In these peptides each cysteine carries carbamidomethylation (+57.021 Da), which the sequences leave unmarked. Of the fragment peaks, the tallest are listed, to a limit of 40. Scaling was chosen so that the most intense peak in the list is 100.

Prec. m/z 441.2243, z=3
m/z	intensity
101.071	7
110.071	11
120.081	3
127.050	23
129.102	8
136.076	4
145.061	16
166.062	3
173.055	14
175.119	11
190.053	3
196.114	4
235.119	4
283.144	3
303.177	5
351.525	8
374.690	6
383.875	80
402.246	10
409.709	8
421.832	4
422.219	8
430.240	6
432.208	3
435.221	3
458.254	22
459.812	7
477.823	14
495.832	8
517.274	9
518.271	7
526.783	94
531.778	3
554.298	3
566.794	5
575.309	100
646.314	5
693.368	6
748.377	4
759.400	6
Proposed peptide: GDPHRLEDVQR
Chance of being right: 0.99
Not ruled out: none
Mods: none; Formula: C54H88N20O19; Calculated mass: 1320.6535 Da; Mass error: -1.8 ppm; Intensity explained: 78%; Measured neutral mass: 1320.651 Da
Peak identities: Q immonium at 101.071 | H immonium at 110.071 | a2 at 145.061 | b2 at 173.055 | y1 at 175.119 | PH internal at 235.119 | y2 at 303.177 | y8³⁺ at 351.525 | y9³⁺ at 383.875 | y3 at 402.246 | y10³⁺ at 422.219 | p-H2O³⁺ at 435.221 | y7²⁺ at 458.254 | y4 at 517.274 | y8-NH3²⁺ at 518.271 | y8²⁺ at 526.783 | y9-NH3²⁺ at 566.794 | y9²⁺ at 575.309 | y5 at 646.314 | PHRLED internal at 748.377 | y6 at 759.400

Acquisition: Taxon: Homo sapiens. Proteins were subjected to digestion with trypsin. The data were collected using HCD fragmentation.